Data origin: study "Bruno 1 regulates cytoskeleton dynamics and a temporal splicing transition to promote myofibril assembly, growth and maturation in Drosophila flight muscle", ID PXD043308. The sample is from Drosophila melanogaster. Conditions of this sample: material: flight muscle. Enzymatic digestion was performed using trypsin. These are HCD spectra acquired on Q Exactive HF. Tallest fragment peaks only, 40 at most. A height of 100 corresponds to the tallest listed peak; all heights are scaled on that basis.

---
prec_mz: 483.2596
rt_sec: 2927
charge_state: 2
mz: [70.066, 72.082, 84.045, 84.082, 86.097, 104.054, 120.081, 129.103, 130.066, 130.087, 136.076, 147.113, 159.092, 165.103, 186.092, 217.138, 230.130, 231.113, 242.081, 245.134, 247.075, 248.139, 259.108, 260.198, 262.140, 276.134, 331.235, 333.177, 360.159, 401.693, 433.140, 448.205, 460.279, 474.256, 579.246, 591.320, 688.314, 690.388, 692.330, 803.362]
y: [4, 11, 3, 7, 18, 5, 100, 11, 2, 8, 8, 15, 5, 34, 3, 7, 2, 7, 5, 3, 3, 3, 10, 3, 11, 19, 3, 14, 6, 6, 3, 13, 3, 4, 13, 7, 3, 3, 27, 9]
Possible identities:
#1 QFVMEALK: 99%
Formula: C44H72N10O12S
Monoisotopic mass: 964.5052 Da
Mass error: -0.6 ppm
Cleavages seen: 6 of 7
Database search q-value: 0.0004
Organism: Drosophila melanogaster
Neutral mass: 964.505 Da
Annotated peaks:
Imm-F	120.081
b2	276.134
Imm-L/I	86.097
y1	147.113
Imm-V	72.082
y1-H2O	129.103
b2-NH3	259.108
y1-NH3	130.087
Imm-K-NH3	84.082
y5	591.320
internal VME	360.159
Imm-M	104.054
precursor-H2O++	474.256
a2	248.139
y6	690.388
Imm-E-H2O	84.045
y4	460.279
y3	331.235
b6-H2O	688.314
y2	260.198